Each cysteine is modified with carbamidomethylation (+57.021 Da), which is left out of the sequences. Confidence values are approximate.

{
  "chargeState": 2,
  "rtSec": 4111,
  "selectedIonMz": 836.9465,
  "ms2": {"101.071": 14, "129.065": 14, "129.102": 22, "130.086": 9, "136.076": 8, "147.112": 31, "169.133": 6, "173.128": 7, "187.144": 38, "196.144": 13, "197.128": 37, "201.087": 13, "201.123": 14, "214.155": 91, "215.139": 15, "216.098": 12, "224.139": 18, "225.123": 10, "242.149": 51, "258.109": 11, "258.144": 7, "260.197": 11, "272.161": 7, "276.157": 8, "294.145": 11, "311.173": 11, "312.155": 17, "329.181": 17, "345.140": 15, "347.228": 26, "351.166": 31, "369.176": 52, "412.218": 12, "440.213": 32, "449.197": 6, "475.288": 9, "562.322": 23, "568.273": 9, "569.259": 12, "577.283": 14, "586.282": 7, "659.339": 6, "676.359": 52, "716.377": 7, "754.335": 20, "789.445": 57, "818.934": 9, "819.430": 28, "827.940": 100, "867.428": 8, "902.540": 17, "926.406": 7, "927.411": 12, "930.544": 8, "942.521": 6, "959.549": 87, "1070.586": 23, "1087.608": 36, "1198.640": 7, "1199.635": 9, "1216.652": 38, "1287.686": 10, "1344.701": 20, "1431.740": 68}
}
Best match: QLSGAEQGLLNSQSLK
How sure: 0.99
Mods: none; Calculated monoisotopic mass: 1671.8792 Da; Intensity explained: 79%; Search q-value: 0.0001; Protein: Zinc-ribbon domain-containing protein (Mp_1g20340, A0AAF6AS88); Organism: Marchantia polymorpha; Order not shown by the fragments: Q1-L2, G8-L9
Peak assignments: 827.940 -> p-18^2, 214.155 -> a2, 959.549 -> y9, 1431.740 -> y14, 789.445 -> y7, 369.176 -> b4-17, 676.359 -> y6, 242.149 -> b2, 1216.652 -> y11, 1087.608 -> y10, 440.213 -> b5-17, 147.112 -> y1, 347.228 -> y3, 562.322 -> y5, 1070.586 -> y10-17, 129.102 -> y1-18, 1344.701 -> y13, 754.335 -> b8-17, 224.139 -> b2-18, 312.155 -> b3-17, 329.181 -> b3, 345.140 -> internal-SGAE, 129.065 -> internal-GA, 101.071 -> a1, 201.123 -> internal-LS, 201.087 -> internal-AE, 216.098 -> internal-SQ, 569.259 -> b6-17, 258.109 -> internal-EQ, 311.173 -> b3-18, 260.197 -> y2, 225.123 -> b2-17, 1287.686 -> y12, 475.288 -> y4, 130.086 -> y1-17, 1199.635 -> y11-17, 568.273 -> b6-18, 1198.640 -> y11-18, 173.128 -> internal-LS-28, 586.282 -> b6, 716.377 -> y14^2, 258.144 -> internal-LSG, 942.521 -> y9-17, 659.339 -> y6-17

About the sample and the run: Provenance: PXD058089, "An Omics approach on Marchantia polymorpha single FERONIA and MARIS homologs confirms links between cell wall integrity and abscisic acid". Organism(s): Marchantia polymorpha. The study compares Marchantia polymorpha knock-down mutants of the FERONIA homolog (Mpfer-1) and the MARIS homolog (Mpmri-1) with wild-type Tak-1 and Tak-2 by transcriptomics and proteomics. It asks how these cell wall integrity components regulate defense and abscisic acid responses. The sample: run type: fraction series; material: thallus with rhizoids; pooled conditions: Tak-1, Tak-2, Mpfer-1, Mpmri-1; extract: strong cation exchange fractionation; fraction: SCX fraction 5. Peptides were produced with trypsin as the protease. Instrument: Q Exactive Plus (fragmentation by HCD).